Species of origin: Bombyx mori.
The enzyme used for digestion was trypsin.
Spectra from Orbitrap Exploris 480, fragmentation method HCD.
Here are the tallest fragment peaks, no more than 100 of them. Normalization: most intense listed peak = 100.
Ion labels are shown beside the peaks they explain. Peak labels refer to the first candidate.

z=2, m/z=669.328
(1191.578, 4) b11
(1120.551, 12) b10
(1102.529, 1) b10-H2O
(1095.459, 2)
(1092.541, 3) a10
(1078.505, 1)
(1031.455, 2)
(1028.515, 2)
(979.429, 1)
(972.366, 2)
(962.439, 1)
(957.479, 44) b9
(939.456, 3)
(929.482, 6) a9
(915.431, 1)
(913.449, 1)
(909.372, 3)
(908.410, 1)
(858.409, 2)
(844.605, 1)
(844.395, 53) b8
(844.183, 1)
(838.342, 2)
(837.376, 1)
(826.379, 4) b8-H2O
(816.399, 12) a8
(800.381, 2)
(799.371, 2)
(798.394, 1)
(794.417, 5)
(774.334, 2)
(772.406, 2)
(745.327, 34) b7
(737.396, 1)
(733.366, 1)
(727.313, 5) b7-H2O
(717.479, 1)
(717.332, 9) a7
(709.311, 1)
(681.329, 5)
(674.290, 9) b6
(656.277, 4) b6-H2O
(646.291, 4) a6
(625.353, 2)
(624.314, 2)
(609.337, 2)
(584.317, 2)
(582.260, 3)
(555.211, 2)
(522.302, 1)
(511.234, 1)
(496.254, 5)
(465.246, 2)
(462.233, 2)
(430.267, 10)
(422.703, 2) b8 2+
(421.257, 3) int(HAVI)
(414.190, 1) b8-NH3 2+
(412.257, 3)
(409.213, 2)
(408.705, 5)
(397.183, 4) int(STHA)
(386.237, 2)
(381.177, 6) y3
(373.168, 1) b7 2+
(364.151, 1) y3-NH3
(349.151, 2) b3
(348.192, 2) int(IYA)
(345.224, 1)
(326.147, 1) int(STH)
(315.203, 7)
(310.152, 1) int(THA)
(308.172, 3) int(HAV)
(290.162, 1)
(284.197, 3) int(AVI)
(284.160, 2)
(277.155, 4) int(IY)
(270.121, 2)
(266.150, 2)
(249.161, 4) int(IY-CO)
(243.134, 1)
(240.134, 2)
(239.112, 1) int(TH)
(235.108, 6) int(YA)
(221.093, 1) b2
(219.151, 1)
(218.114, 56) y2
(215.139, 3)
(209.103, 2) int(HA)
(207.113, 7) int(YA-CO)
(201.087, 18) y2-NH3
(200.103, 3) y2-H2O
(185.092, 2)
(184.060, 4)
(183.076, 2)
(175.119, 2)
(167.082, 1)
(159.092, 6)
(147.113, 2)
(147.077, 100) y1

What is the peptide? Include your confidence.
YGQSTHAVIYAQ
Match confidence: confident, 98%

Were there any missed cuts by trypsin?
None.

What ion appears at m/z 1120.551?
The signal at m/z 1120.551 corresponds to b10, namely the first 10 residues (YGQSTHAVIY), charge 1+.

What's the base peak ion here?
The signal at m/z 147.077 is annotated y1: the last residue (Q), charge 1+.